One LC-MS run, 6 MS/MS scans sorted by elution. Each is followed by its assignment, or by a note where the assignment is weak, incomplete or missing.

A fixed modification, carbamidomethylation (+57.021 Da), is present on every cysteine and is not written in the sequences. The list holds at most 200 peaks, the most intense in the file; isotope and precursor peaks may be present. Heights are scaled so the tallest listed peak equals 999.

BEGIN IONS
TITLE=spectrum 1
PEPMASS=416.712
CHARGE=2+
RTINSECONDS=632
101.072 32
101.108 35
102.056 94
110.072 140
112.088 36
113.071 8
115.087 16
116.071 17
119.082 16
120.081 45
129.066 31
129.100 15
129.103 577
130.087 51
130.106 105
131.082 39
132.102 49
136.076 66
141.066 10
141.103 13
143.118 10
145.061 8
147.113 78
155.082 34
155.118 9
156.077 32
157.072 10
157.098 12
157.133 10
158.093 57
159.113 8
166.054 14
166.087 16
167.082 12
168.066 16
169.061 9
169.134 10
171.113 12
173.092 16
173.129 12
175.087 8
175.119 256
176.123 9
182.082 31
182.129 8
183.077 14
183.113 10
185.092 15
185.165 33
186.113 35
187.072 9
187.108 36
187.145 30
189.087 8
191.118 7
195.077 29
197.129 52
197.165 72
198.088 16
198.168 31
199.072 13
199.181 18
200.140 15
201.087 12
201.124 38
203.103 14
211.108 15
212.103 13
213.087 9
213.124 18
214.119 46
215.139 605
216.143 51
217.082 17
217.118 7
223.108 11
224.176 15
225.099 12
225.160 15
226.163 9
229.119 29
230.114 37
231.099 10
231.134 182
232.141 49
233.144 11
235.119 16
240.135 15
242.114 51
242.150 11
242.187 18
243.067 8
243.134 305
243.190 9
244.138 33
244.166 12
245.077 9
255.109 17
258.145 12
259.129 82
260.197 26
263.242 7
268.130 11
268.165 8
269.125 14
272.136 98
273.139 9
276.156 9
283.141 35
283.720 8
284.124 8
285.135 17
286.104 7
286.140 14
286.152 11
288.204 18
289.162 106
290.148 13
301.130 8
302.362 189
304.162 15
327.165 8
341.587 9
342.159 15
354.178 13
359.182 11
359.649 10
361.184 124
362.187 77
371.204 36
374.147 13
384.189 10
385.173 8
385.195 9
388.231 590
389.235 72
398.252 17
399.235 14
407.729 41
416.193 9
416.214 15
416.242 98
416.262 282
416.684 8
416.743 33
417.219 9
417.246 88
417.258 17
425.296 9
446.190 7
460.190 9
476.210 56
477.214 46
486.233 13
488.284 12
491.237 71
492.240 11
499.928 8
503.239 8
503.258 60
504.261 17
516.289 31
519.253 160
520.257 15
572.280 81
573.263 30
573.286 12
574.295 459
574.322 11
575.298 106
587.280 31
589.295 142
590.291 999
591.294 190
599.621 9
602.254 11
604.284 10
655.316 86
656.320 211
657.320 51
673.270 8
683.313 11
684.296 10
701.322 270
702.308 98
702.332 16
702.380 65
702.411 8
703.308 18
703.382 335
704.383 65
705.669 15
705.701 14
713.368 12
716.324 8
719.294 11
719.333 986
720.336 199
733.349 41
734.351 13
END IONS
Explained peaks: 102.056 imm(E), 112.088 imm(R-NH3), 158.093 y1-NH3, 175.119 y1, 176.123 y1 M+1, 189.087 int(ES-CO), 199.072 int(ES-H2O), 214.119 int(VN), 215.139 a2, 216.143 a2 M+1, 217.082 int(ES), 243.134 b2, 244.138 b2 M+1, 272.136 y2-NH3, 273.139 y2-NH3 M+1, 289.162 y2, 371.204 y3-NH3, 388.231 y3, 389.235 y3 M+1, 486.233 y4-NH3, 503.258 y4, 504.261 y4 M+1, 572.280 y5-H2O, 573.263 y5-NH3, 573.286 y5-H2O M+1, 590.291 y5, 591.294 y5 M+1, 701.322 y6-H2O, 702.308 y6-NH3, 702.332 y6-H2O M+1, 719.333 y6, 720.336 y6 M+1
Candidates: {"IESDVNR": "confident, 98%"}
Chemical formula: C33H57N11O14
Cleavages seen: 6 of 6
Protein match: Major outer membrane protein (mompS, B4XJU9)

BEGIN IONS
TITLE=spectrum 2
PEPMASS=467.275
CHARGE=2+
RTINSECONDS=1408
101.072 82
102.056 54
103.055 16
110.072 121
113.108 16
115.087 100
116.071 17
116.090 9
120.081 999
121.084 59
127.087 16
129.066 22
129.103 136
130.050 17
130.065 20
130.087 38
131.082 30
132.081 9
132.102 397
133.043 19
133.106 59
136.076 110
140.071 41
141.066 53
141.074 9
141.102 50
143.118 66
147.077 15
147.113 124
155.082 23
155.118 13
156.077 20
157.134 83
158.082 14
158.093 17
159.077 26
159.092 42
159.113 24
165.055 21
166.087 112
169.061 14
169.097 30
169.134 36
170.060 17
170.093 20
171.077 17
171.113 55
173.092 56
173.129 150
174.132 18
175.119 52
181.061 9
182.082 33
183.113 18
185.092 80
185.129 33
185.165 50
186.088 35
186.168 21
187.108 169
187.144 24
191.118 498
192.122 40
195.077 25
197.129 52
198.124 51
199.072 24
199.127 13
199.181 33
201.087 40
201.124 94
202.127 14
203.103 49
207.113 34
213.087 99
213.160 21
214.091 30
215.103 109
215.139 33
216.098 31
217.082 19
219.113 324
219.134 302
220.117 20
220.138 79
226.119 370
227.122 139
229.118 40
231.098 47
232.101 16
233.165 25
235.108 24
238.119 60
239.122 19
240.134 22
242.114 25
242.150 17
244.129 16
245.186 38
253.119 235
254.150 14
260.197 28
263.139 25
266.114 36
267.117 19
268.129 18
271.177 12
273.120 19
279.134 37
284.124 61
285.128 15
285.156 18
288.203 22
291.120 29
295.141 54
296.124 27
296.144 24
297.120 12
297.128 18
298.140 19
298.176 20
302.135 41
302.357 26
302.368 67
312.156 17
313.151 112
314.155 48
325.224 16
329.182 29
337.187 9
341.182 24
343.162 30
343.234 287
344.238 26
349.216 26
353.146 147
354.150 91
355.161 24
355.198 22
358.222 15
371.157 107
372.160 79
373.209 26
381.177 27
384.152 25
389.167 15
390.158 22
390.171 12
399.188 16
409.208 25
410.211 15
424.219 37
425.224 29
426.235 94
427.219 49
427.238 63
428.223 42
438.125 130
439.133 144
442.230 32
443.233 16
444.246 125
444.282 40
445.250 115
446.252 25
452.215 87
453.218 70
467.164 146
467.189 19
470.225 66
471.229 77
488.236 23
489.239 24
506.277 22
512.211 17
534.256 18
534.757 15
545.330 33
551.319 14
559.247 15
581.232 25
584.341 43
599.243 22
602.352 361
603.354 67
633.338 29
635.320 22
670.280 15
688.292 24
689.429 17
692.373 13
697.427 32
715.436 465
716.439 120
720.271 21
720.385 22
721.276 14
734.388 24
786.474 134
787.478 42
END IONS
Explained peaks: 120.081 imm(F), 121.084 imm(F) M+1, 129.103 y1-H2O, 130.087 y1-NH3, 147.113 y1, 191.118 a2, 192.122 a2 M+1, 219.113 b2, 220.117 b2 M+1, 242.150 int(ALG), 298.176 int(TPV), 325.224 y3-H2O, 343.234 y3, 344.238 y3 M+1, 349.216 y7-H2O(2+), 358.222 y7(2+), 373.209 int(LGTT), 444.282 y4, 545.330 y5, 584.341 y6-H2O, 602.352 y6, 603.354 y6 M+1, 697.427 y7-H2O, 715.436 y7, 716.439 y7 M+1, 786.474 y8, 787.478 y8 M+1
Candidates: {"FALGTTPVK": "confident, 98%"}
Chemical formula: C44H72N10O12
Cleavages seen: 7 of 8

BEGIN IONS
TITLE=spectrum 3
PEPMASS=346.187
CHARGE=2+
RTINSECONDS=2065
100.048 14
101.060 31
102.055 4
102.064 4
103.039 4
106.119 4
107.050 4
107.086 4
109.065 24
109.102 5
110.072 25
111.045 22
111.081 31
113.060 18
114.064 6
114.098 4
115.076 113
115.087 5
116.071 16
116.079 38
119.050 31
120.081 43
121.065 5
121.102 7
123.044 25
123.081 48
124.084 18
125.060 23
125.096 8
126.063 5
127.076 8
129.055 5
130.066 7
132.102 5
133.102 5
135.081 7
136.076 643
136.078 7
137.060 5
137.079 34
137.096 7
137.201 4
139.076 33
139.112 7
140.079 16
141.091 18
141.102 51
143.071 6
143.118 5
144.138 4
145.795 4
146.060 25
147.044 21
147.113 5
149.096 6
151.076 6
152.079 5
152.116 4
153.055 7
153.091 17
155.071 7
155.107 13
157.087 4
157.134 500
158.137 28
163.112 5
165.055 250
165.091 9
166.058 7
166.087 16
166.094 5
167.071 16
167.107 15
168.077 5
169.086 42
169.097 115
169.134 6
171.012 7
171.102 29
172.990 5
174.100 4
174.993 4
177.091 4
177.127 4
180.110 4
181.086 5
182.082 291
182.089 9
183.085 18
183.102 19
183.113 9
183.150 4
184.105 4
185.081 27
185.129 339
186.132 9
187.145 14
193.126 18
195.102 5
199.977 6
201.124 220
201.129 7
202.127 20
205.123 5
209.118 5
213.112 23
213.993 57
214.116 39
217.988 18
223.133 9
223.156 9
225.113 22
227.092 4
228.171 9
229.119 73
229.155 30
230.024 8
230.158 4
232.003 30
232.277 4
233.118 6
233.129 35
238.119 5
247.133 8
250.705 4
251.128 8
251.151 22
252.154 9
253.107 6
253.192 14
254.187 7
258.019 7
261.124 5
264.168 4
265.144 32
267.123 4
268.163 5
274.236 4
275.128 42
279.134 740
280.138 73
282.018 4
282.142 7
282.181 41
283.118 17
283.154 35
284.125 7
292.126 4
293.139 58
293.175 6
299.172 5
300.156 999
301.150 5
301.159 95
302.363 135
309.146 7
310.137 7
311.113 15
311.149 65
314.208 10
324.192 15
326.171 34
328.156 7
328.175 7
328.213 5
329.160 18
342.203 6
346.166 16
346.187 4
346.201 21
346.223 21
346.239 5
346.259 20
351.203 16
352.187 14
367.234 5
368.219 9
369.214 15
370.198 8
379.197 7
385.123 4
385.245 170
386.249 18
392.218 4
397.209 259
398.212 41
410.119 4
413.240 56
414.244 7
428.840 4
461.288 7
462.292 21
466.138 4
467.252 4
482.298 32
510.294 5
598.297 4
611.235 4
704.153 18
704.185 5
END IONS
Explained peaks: -
Candidates: no confident match

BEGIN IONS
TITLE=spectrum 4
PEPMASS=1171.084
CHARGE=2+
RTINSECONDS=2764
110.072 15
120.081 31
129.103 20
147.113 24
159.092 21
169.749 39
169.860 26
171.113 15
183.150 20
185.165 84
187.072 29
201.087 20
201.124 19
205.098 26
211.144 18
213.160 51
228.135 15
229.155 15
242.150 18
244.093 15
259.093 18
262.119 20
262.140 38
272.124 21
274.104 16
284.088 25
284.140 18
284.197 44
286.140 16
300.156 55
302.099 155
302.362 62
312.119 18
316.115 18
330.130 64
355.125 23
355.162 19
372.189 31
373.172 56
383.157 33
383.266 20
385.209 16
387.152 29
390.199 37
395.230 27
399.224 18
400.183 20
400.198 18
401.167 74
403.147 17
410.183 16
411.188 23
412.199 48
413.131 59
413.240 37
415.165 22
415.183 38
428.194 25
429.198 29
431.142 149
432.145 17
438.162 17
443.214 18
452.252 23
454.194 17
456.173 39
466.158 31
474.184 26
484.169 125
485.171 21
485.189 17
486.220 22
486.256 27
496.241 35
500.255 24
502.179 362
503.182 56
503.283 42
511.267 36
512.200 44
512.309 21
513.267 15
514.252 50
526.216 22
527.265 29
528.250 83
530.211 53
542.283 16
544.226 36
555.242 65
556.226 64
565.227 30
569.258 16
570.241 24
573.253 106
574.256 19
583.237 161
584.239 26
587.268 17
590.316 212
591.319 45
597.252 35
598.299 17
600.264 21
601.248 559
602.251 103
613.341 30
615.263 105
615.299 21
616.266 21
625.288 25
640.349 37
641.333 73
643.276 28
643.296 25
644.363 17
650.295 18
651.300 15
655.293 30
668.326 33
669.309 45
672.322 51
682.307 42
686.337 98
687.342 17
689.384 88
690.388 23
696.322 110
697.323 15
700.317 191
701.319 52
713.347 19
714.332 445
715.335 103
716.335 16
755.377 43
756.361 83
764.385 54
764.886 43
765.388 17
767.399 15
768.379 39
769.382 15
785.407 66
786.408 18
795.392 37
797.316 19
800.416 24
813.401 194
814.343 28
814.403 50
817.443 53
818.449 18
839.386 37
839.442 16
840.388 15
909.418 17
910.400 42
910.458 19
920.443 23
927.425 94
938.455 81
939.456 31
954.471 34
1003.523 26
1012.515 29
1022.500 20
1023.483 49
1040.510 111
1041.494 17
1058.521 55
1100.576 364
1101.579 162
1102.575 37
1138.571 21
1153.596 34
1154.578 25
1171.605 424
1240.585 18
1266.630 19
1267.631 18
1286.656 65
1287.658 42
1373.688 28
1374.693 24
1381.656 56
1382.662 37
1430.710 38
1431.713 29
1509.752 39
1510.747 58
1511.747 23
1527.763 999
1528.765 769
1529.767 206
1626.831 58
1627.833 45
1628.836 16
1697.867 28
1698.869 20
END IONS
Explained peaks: -
Candidates: no reliable match

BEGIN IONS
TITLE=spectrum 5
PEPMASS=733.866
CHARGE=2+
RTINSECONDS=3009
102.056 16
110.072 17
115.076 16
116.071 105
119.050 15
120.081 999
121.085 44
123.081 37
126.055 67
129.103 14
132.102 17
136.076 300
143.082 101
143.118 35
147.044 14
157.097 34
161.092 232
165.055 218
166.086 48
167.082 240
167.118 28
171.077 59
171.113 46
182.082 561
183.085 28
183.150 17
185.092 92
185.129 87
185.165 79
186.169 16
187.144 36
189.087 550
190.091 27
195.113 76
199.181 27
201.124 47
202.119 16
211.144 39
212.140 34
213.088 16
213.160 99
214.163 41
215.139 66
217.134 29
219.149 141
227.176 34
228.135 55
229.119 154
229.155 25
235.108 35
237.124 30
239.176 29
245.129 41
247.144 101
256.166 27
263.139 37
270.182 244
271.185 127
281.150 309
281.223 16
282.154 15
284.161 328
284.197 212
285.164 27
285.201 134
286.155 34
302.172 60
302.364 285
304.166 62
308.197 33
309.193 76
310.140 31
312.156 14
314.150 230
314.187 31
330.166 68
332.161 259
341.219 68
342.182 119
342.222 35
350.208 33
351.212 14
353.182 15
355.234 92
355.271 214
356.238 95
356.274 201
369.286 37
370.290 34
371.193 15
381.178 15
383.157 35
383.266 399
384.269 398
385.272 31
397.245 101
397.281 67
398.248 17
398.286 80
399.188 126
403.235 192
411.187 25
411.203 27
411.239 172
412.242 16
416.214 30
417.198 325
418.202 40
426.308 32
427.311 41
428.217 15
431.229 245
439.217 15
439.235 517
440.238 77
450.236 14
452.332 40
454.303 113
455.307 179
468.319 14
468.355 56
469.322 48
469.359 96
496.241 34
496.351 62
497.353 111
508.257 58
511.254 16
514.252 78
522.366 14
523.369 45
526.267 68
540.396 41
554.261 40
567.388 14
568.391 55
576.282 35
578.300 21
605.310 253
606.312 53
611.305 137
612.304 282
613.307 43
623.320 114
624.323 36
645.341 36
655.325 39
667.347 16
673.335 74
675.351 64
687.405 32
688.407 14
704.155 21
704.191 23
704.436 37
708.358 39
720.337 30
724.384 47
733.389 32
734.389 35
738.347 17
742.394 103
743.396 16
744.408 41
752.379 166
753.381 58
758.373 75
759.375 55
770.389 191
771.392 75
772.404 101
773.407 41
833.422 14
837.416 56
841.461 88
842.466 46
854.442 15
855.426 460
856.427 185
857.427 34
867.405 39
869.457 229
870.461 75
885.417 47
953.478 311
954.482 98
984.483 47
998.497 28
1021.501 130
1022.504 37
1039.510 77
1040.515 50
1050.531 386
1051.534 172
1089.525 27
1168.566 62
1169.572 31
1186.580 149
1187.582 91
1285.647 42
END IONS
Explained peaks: -
Candidates: no peptide assigned

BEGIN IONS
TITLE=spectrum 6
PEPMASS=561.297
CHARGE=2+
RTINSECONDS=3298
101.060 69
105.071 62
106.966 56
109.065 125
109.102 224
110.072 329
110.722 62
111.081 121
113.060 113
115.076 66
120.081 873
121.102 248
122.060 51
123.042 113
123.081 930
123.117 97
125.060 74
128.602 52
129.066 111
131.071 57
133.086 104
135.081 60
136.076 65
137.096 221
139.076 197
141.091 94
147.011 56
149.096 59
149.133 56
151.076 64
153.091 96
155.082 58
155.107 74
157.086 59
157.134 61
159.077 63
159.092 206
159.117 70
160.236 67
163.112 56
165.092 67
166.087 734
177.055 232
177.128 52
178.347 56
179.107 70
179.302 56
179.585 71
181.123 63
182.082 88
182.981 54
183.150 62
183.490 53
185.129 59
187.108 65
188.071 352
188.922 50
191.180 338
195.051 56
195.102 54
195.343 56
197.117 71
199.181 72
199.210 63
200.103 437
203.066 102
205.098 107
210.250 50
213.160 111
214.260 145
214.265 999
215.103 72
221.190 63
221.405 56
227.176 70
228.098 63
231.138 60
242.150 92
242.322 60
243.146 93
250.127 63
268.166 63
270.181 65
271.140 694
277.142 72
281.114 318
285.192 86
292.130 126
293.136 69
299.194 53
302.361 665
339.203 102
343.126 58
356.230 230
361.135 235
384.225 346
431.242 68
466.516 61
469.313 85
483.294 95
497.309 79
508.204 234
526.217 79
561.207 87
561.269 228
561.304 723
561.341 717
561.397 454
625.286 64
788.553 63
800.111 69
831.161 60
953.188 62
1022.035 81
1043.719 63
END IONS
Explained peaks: -
Candidates: no reliable match

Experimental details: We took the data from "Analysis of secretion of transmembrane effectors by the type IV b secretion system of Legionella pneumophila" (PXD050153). Biological source: Legionella pneumophila. The digestion used trypsin. Instrument used: Q Exactive. Fragmentation used: HCD.